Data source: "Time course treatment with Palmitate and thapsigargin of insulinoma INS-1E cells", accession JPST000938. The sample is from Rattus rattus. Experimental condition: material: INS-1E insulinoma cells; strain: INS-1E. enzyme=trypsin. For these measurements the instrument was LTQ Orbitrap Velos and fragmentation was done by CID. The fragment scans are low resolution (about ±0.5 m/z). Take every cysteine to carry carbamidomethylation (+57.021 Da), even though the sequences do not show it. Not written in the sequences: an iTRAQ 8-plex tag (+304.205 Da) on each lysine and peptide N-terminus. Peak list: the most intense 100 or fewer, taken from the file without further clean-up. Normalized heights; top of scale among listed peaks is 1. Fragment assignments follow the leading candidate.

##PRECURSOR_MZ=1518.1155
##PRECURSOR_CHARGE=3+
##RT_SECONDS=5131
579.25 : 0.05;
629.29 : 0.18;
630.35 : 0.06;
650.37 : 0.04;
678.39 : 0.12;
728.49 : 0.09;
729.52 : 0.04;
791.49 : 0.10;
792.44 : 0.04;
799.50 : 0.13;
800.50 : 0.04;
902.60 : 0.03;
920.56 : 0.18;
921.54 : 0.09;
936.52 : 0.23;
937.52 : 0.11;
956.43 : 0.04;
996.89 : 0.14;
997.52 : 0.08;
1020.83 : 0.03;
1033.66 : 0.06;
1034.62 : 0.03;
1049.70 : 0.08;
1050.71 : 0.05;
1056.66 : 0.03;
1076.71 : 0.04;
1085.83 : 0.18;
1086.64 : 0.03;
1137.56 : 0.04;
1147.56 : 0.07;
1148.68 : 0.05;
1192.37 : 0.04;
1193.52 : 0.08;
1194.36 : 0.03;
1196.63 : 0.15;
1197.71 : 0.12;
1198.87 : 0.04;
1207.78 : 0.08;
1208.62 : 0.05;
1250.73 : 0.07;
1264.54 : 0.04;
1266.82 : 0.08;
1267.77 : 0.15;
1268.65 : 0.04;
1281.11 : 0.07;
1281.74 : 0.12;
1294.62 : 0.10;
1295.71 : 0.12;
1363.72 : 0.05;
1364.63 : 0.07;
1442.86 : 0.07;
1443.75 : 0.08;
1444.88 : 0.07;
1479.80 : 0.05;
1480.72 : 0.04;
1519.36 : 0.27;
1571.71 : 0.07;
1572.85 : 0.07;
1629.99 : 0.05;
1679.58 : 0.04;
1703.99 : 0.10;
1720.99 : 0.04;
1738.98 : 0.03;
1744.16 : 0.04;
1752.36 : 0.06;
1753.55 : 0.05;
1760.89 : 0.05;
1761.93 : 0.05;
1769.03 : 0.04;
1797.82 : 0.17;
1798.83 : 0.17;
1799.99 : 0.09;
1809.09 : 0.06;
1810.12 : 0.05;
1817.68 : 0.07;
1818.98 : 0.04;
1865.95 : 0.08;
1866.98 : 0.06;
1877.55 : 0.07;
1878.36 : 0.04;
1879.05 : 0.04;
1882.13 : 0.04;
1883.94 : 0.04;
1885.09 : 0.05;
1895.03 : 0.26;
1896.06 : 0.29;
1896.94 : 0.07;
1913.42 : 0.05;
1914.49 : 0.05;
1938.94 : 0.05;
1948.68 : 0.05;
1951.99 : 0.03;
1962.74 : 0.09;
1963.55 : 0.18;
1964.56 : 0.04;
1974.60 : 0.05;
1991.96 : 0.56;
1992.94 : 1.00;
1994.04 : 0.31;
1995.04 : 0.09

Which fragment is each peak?
629.29 y5+, 728.49 y6+ +V, 799.50 y7+ +A, 936.52 y8+ +H, 1049.70 y9+ +I, 1196.63 y10+ +F, 1295.71 y11+ +V, 1442.86 y12+ +F, 1797.82 y15+ +PEE, 1895.03 y16+ +P, 1991.96 y17+ +P, 996.89 y17++, 1192.37 y20++ +PFF, 579.25 b2+ +NC, 678.39 b3+ +V, 791.49 b4+ +I, 920.56 b5+ +E, 1033.66 b6+ +L, 1147.56 b7+ +N, 1294.62 b8+ +F, 1479.80 b10+ +GQ, 1085.83 b13++ +KEE, 1207.78 b15++ +PF, 1281.11 b16++ +F, 1752.36 b24++, 1809.09 b25++ +I, 1877.55 b26++ +H, 1962.74 b28++ +AV, 650.37 a3+, 630.35 y5+ M+1, 729.52 y6+ M+1, 792.44 b4+ M+1, 800.50 y7+ M+1, 921.54 b5+ M+1, 937.52 y8+ M+1, 1034.62 b6+ M+1, 1050.71 y9+ M+1, 1148.68 b7+ M+1, 1197.71 y10+ M+1, 1480.72 b10+ M+1, 1798.83 y15+ M+1, 1896.06 y16+ M+1

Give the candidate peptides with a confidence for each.
1. NCVIELNFGQKEEPFFPPPEEFVFIHAVPVEER [0.99]

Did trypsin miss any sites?
Yes: after K11 (1 in all).